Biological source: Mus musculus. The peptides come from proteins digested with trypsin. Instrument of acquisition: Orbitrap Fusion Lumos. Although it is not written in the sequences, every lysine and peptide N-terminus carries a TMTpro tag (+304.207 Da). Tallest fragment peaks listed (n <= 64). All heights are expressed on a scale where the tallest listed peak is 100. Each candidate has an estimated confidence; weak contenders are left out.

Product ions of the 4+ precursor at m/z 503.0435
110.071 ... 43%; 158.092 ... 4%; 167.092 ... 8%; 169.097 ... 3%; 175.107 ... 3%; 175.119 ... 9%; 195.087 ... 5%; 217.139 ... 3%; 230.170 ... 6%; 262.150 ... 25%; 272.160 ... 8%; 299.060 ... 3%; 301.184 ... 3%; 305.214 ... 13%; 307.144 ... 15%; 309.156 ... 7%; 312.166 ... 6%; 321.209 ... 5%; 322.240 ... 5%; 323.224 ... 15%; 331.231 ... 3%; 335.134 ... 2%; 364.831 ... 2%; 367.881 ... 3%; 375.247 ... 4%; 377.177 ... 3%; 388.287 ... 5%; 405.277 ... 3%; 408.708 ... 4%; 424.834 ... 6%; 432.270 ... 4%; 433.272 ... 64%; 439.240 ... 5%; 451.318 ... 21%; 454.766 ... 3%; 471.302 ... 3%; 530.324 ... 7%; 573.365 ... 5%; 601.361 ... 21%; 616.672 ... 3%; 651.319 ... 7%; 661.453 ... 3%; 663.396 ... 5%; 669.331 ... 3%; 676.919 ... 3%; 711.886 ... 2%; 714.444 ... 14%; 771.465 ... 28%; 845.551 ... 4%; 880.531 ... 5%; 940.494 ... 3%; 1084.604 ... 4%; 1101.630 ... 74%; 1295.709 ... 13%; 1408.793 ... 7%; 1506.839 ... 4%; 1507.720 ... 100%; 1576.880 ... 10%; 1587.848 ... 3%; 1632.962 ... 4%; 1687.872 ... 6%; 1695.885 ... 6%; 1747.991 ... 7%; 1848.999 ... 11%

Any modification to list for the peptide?
The answer is no.

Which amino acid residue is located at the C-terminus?
K, lysine.

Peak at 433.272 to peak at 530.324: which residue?
Taking the difference yields 97.052, in agreement with proline (P), residue mass 97.053.

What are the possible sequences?
QPALGHPGQRPDK 99%

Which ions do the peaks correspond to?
[(1101.630, "y7"), (433.272, "b1"), (110.071, "imm H"), (771.465, "b5"), (601.361, "b3"), (451.318, "y1"), (714.444, "b4"), (1295.709, "y9"), (305.214, "cleaved tag"), (1576.880, "y12"), (167.092, "internal-GH-CO"), (651.319, "internal-PGQRPD"), (530.324, "b2"), (1408.793, "y10"), (663.396, "y3"), (573.365, "a3"), (439.240, "internal-PGQR"), (195.087, "internal-GH"), (1084.604, "y7-NH3"), (405.277, "a1"), (454.766, "b6++"), (169.097, "internal-PA"), (367.881, "y7+++")]

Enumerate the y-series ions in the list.
y1, y3, y7, y9, y10 and y12.